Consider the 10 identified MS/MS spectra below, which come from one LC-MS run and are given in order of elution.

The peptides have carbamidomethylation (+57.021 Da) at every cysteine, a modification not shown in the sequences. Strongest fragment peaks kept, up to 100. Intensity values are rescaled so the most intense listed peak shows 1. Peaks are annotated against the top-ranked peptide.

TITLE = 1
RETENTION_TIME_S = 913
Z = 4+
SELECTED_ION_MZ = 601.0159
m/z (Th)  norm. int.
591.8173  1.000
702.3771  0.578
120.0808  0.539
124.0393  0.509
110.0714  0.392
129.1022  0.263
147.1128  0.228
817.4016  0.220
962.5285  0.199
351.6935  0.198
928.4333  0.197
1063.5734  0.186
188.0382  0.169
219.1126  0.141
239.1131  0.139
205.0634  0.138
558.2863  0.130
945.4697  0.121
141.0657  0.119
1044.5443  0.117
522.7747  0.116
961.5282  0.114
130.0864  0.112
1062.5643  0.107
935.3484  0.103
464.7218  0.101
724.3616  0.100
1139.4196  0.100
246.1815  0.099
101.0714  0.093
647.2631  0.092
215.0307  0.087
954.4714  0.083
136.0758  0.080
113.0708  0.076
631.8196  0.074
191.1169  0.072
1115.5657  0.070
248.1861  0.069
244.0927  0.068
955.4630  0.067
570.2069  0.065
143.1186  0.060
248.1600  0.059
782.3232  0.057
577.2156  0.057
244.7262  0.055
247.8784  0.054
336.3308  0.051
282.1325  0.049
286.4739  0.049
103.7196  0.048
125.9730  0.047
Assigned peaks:
  147.1128 y1+
  248.1600 y2+
  702.3771 y6+
  351.6935 y6++
  817.4016 y7+
  945.4697 y8+
  1044.5443 y9+
  522.7747 y9++
  1115.5657 y10+
  558.2863 y10++
  631.8196 y11++
  724.3616 y14++
  205.0634 b2+
  1139.4196 b12+
  570.2069 b12++
  129.1022 y1-H2O+
  130.0864 y1-NH3+
  928.4333 y8-NH3+
  464.7218 y8-NH3++
  141.0657 b2-CH4SO+
  191.1169 internal AF-CO
  219.1126 internal AF
  244.0927 internal QD
  101.0714 immonium Q
  120.0808 immonium F
Suggested sequence: GM[Oxidation]DSCKGDSGGAFAVQDPNDKTK
Conf.: 90%
Lower-ranked matches: none found

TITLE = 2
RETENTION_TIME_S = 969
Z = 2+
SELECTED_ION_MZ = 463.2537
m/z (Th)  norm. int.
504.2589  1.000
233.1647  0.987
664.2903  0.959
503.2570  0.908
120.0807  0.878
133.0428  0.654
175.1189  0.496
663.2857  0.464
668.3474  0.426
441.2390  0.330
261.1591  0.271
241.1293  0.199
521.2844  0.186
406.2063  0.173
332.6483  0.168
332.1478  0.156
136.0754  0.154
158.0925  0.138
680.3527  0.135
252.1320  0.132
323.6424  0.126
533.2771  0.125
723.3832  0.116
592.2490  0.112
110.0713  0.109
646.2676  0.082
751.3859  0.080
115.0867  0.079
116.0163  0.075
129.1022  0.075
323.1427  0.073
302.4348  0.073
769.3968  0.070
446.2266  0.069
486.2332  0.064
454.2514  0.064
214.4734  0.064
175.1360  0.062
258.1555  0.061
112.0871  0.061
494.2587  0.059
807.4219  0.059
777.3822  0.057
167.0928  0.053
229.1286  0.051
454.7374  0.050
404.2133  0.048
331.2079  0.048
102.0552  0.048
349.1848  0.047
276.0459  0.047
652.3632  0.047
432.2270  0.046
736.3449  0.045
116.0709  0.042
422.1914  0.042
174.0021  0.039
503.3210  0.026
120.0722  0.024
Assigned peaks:
  175.1189 y1+
  521.2844 y5+
  668.3474 y6+
  258.1555 b2+
  533.2771 b5+
  680.3527 b6+
  751.3859 b7+
  158.0925 y1-NH3+
  229.1286 y2-NH3+
  504.2589 y5-NH3+
  807.4219 y7-NH3+
  404.2133 y7-NH3++
  241.1293 b2-NH3+
  454.2514 prec-H2O++
  454.7374 prec-NH3++
  112.0871 immonium R-NH3
  120.0807 immonium F
Suggested sequence: TRFGAFAR
Conf.: 98%
Lower-ranked matches: none found

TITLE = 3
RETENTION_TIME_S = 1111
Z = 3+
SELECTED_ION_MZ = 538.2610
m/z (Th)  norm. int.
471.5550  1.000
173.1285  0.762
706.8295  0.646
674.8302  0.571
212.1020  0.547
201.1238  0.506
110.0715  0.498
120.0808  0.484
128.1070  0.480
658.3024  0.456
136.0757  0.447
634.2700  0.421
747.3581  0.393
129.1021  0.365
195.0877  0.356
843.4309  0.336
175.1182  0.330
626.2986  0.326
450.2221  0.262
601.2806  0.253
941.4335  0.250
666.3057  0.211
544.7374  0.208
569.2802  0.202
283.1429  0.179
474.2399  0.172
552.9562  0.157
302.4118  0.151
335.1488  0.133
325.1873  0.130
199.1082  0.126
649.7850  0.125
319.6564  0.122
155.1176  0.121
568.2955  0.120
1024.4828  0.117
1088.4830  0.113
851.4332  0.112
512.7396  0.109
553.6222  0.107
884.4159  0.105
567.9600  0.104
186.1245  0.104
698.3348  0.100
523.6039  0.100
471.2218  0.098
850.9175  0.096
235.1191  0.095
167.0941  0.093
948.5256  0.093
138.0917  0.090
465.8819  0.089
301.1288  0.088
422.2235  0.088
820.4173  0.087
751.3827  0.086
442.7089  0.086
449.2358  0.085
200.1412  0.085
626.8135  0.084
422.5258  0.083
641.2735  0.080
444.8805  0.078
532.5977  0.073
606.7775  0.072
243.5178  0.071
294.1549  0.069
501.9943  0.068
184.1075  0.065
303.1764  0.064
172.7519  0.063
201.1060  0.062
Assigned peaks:
  175.1182 y1+
  303.1764 y2+
  474.2399 y4+
  634.2700 y5+
  747.3581 y6+
  884.4159 y7+
  442.7089 y7++
  941.4335 y8+
  471.2218 y8++
  1088.4830 y9+
  544.7374 y9++
  601.2806 y10++
  658.3024 y11++
  706.8295 y12++
  471.5550 y12+++
  201.1238 b2+
  512.7396 y9-CH4SO++
  569.2802 y10-CH4SO++
  626.2986 y11-CH4SO++
  649.7850 y11-NH3++
  674.8302 y12-CH4SO++
  173.1285 a2+
  325.1873 internal PNL
  666.3057 internal PNLM[Oxidation]GH
  110.0715 immonium H
Suggested sequence: VTPNLM[Oxidation]GHLCGNQR
Conf.: 99%
Lower-ranked matches: none found

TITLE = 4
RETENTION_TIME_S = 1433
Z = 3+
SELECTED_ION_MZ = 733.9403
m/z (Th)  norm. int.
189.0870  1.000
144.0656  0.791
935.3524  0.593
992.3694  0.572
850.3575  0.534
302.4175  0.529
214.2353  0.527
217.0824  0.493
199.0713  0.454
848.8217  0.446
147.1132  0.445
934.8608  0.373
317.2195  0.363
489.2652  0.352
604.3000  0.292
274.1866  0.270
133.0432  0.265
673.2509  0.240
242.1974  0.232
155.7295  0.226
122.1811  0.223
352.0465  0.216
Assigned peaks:
  147.1132 y1+
  317.2195 y3+
  489.2652 y5+
  604.3000 y6+
  850.3575 y8+
  848.8217 y16++
  934.8608 y18++
  992.3694 y19++
  217.0824 b2+
  199.0713 b2-H2O+
  189.0870 a2+
  133.0432 immonium C(cam)
Suggested sequence: DTDGDGRGDACDDDMDGDGIK
Conf.: 90%
Lower-ranked matches: none found

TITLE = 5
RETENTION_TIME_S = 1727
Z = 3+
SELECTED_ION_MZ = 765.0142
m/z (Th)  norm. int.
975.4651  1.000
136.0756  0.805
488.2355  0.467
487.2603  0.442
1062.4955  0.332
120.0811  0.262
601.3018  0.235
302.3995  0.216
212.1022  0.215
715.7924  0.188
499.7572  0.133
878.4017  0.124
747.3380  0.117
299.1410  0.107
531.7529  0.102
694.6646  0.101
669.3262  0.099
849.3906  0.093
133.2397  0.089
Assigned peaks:
  487.2603 y4+
  601.3018 y5+
  878.4017 y7+
  975.4651 y8+
  488.2355 y8++
  1062.4955 y9+
  531.7529 y9++
  747.3380 b6+
  212.1022 internal PN
  120.0811 immonium F
  136.0756 immonium Y
Suggested sequence: FNKNNEGTYYSPNYNPQSR
Conf.: 90%
Lower-ranked matches: none found

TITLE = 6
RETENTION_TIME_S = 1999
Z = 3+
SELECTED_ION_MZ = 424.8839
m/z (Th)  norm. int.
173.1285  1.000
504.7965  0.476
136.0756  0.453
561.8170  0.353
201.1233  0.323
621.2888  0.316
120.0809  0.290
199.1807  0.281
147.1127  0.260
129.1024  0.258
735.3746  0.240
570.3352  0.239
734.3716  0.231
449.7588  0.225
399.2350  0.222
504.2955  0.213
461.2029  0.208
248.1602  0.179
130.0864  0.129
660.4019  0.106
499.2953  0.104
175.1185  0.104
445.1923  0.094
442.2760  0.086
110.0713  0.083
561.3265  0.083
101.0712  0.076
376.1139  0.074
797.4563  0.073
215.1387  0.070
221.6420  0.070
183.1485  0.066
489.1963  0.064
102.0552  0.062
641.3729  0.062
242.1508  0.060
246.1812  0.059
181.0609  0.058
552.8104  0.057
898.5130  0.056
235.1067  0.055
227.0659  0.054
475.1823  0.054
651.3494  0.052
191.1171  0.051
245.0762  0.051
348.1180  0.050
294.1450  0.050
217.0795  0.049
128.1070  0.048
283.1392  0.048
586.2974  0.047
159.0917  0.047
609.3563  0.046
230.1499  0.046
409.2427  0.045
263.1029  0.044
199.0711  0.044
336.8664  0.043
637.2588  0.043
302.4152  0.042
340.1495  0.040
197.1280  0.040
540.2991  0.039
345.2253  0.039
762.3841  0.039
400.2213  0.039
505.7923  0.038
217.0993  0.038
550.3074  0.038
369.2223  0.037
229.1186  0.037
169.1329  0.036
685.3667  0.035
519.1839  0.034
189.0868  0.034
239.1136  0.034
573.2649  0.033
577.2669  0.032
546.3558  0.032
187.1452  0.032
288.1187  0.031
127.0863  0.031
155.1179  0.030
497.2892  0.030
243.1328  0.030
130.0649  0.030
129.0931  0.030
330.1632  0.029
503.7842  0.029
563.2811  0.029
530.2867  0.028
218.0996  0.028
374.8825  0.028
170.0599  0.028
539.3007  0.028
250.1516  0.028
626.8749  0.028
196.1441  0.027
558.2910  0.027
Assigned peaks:
  175.1185 y1+
  345.2253 y3+
  442.2760 y4+
  221.6420 y4++
  499.2953 y5+
  250.1516 y5++
  570.3352 y6+
  641.3729 y7+
  217.0795 b2+
  288.1187 b3+
  519.1839 b5+
  369.2223 y8-NH3++
  199.0711 b2-H2O+
  189.0868 a2+
  102.0552 immonium E
Suggested sequence: SEAACLAAGPGIR
Conf.: 90%
Lower-ranked matches: none found

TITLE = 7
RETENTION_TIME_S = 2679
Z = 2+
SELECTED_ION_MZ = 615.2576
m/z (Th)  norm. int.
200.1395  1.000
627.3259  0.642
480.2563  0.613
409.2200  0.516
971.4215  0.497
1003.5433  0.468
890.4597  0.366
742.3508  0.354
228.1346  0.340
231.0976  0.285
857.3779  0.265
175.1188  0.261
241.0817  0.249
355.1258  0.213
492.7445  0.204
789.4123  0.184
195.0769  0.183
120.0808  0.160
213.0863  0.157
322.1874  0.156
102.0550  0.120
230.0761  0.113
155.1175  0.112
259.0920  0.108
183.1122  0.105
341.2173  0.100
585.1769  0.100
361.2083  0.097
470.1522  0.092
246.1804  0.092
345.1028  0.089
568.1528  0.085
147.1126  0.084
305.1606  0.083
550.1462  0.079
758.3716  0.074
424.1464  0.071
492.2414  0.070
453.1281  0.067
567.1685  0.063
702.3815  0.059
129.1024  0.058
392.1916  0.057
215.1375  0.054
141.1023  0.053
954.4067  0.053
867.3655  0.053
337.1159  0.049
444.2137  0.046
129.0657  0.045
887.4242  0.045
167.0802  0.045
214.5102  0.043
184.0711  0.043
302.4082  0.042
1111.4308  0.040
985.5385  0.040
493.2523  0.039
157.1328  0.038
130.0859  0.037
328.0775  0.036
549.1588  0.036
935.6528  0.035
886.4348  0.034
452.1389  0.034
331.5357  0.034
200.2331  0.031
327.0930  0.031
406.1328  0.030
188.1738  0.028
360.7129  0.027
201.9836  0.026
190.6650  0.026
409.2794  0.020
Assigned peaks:
  175.1188 y1+
  322.1874 y2+
  409.2200 y3+
  480.2563 y4+
  627.3259 y5+
  742.3508 y6+
  857.3779 y7+
  971.4215 y8+
  259.0920 b2+
  305.1606 y2-NH3+
  392.1916 y3-NH3+
  241.0817 b2-H2O+
  355.1258 b3-H2O+
  470.1522 b4-H2O+
  585.1769 b5-H2O+
  102.0550 a1+
  231.0976 a2+
  230.0761 internal ND
  345.1028 internal NDD
  120.0808 immonium F
Suggested sequence: EENDDFASFR
Conf.: 99%
Lower-ranked matches: none found
Further peaks fit a co-eluting peptide: NILTSNNIDVK (2+, m/z 615.84): y1+ 147.1126, b2+ 228.1346, y2+ 246.1804, b3+ 341.2173, y3+ 361.2083, y6+ 702.3815, y7+ 789.4123, y8+ 890.4597, y9+ 1003.5433

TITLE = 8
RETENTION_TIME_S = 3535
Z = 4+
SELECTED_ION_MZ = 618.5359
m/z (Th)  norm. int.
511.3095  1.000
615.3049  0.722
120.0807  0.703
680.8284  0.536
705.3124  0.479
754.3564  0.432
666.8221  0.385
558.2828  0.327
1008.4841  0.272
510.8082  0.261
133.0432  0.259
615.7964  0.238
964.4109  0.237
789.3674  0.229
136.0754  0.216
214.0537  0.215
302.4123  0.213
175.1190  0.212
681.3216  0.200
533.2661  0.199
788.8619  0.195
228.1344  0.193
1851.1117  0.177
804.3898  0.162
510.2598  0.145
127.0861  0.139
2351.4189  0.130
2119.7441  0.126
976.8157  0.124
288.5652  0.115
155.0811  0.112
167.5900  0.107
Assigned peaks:
  175.1190 y1+
  533.2661 y4+
  705.3124 y6+
  804.3898 y7+
  964.4109 y8+
  558.2828 b9++
  615.3049 b10++
  680.8284 b11++
  754.3564 b12++
  120.0807 immonium F
  133.0432 immonium C(cam)
Suggested sequence: RQRPEVFSDNMFCVGDETQR
Conf.: 90%
Lower-ranked matches: none found

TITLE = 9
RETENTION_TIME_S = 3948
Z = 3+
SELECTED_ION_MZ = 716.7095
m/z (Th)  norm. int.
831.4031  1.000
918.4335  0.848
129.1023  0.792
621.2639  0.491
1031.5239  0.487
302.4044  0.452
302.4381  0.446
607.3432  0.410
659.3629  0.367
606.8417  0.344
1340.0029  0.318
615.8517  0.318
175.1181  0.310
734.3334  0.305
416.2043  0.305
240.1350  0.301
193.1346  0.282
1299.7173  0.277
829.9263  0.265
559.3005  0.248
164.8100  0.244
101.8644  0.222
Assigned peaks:
  175.1181 y1+
  621.2639 y5+
  831.4031 y7+
  416.2043 y7++
  918.4335 y8+
  1031.5239 y9+
  829.9263 y14++
  240.1350 b2+
  559.3005 b9++
  615.8517 b10++
  659.3629 b11++
  606.8417 b10-H2O++
  607.3432 b10-NH3++
  1299.7173 b11-H2O+
Suggested sequence: [Gln->pyro-Glu]-QKLHELQEKLSPLGEEMR
Conf.: 90%
Lower-ranked matches: none found

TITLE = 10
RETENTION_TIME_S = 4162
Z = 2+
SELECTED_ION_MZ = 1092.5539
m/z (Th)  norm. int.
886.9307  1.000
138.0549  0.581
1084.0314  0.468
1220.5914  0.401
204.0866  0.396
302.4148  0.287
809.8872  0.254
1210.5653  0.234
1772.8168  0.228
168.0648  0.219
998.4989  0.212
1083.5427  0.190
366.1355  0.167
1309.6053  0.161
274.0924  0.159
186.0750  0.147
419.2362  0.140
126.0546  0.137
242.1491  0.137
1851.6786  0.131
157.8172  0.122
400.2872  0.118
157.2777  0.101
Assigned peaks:
  419.2362 y3+
  998.4989 y8+
  1210.5653 y10+
  809.8872 y14++
  1772.8168 y16+
  886.9307 y16++
  242.1491 b2+
  1083.5427 prec-H2O++
  1084.0314 prec-NH3++
Suggested sequence: QLGLPGPPDVPDHAAYHPFR
Conf.: 90%
Lower-ranked matches: none found

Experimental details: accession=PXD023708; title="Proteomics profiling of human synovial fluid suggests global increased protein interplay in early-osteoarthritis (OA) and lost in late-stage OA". In terms of species, the sample is from Homo sapiens. Conditions of this sample: material: synovial fluid; clinical group: knee osteoarthritis. The digest was prepared with trypsin. These are HCD spectra acquired on Q Exactive HF-X.